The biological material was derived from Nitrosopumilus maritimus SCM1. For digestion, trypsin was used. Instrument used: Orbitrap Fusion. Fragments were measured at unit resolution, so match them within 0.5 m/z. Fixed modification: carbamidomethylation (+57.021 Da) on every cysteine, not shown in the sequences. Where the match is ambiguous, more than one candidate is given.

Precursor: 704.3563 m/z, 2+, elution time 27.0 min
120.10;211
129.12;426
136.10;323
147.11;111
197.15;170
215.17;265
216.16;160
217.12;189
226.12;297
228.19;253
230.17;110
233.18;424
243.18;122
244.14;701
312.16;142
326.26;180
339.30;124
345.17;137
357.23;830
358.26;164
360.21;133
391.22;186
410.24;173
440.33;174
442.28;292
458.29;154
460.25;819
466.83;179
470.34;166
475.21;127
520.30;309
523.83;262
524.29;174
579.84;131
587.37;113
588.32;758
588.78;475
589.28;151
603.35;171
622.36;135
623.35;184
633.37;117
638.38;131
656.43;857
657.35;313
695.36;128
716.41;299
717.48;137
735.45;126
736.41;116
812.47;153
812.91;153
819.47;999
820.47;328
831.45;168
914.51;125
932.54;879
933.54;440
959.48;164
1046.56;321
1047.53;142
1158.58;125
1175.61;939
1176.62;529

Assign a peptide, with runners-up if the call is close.
TDKDPVYLNELT 99%

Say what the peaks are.
120.10 is y1; 233.18 is y2; 217.12 is b2; 345.17 is b3; 460.25 is b4; 656.43 is b6; 819.47 is b7; 410.24 is b7²⁺; 932.54 is b8; 466.83 is b8²⁺; 1046.56 is b9; 1175.61 is b10; 588.32 is b10²⁺; 215.17 is y2-H2O; 458.29 is y4-H2O; 442.28 is b4-H2O; 638.38 is b6-H2O; 914.51 is b8-H2O; 1158.58 is b10-NH3; 695.36 is prec-H2O²⁺; 136.10 is Y immonium; 657.35 is b6 M+1; 820.47 is b7 M+1; 933.54 is b8 M+1; 1047.53 is b9 M+1; 1176.62 is b10 M+1

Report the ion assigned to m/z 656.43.
The m/z 656.43 peak is b6, meaning the first 6 residues (TDKDPV), charge 1+.

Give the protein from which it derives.
Transcriptional regulator, AsnC family (Nmar_0383, A9A580), residues 134 to 145.